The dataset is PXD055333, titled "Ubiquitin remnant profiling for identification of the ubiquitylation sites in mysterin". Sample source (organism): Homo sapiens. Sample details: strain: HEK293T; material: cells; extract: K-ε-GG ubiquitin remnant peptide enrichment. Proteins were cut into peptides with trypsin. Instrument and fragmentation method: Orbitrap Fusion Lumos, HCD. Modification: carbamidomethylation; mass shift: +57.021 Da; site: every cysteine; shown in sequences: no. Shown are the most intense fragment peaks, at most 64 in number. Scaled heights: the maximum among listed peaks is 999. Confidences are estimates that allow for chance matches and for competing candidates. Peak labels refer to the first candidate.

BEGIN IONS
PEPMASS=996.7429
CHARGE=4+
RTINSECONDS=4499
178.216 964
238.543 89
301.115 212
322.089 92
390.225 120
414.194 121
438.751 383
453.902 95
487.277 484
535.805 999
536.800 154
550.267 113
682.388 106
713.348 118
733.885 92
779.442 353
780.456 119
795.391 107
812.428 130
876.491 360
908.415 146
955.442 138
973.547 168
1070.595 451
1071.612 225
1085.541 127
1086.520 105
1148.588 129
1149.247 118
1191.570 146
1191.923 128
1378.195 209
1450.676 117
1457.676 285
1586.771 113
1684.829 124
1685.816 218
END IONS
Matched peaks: 301.115 [b3], 390.225 [y7++], 414.194 [b4], 438.751 [y8++], 487.277 [y9++], 535.805 [y10++], 682.388 [y6], 713.348 [b7], 779.442 [y7], 795.391 [b8-NH3], 812.428 [b8], 876.491 [y8], 973.547 [y9], 1070.595 [y10], 1085.541 [y20-H2O++], 1457.676 [b25++], 1586.771 [y27++], 1685.816 [y29++]
Best hit: GENLEAVVCEEPQVK[GG]YSTLHTQSAEPPPPPEPARI - 90%
Modified residues: a diglycine remnant of ubiquitin on K15
Molecular formula: C173H271N47O59S
Calculated mass: 3982.9371 Da
Share of listed intensity explained: 60%
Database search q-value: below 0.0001
From protein: CD99 antigen-like protein 2 (CD99L2, Q8TCZ2)